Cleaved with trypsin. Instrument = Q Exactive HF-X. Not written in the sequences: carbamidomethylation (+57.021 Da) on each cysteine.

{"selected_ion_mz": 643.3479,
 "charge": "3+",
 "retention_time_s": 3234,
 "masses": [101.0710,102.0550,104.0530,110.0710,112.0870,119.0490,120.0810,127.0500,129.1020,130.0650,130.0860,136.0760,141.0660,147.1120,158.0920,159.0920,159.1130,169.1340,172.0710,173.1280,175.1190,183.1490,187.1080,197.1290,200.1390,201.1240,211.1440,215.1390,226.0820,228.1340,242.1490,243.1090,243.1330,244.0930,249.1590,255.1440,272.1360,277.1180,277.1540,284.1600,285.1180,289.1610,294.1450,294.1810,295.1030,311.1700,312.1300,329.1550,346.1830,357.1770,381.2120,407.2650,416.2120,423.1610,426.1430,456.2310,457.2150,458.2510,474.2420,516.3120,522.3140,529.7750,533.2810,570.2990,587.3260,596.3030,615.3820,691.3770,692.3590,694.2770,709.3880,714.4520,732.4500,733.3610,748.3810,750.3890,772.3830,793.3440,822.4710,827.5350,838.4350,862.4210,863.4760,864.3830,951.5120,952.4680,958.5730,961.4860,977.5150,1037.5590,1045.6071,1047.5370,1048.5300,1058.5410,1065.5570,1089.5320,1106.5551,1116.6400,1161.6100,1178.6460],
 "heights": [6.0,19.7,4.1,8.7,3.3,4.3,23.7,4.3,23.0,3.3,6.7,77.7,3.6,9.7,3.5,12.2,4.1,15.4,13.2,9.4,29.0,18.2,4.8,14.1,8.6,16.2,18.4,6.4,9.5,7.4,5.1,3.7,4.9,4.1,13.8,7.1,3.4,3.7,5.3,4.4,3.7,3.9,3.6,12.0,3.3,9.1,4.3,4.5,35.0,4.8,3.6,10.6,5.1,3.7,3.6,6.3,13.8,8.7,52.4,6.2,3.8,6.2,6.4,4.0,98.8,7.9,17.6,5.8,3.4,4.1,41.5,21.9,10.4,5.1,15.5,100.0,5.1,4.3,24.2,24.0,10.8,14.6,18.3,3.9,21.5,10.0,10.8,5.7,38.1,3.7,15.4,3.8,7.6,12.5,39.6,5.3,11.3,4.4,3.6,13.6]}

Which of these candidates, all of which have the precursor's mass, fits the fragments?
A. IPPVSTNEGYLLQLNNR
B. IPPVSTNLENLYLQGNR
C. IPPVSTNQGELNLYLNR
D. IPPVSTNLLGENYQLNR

B, which is IPPVSTNLENLYLQGNR.

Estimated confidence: 0.99
What each peak is: 175.1190 (y1); 289.1610 (y2); 346.1830 (y3); 474.2420 (y4); 587.3260 (y5); 750.3890 (y6); 863.4760 (y7); 977.5150 (y8); 1106.5551 (y9); 211.1440 (b2); 407.2650 (b4); 709.3880 (b7); 822.4710 (b8); 951.5120 (b9); 1065.5570 (b10); 1178.6460 (b11); 158.0920 (y1-NH3); 272.1360 (y2-NH3); 329.1550 (y3-NH3); 456.2310 (y4-H2O); 457.2150 (y4-NH3); 570.2990 (y5-NH3); 733.3610 (y6-NH3); 1089.5320 (y9-NH3); 691.3770 (b7-H2O); 692.3590 (b7-NH3); 1047.5370 (b10-H2O); 1048.5300 (b10-NH3); 1161.6100 (b11-NH3); 183.1490 (a2); 1037.5590 (a10); 159.1130 (internal VS-CO); 169.1340 (internal PV-CO); 172.0710 (internal GN); 187.1080 (internal VS); 197.1290 (internal PV); 200.1390 (internal NL-CO); 215.1390 (internal LE-CO); 226.0820 (internal EN-H2O); 228.1340 (internal NL); 242.1490 (internal LQ); 243.1330 (internal LE); 244.0930 (internal EN); 249.1590 (internal LY-CO); 277.1540 (internal LY); 284.1600 (internal PVS); 294.1810 (internal PPV); 357.1770 (internal NLE); 381.2120 (internal PPVS); 416.2120 (internal STNL); 596.3030 (internal PPVSTN); 101.0710 (imm(Q)); 102.0550 (imm(E)); 112.0870 (imm(R-NH3)); 136.0760 (imm(Y))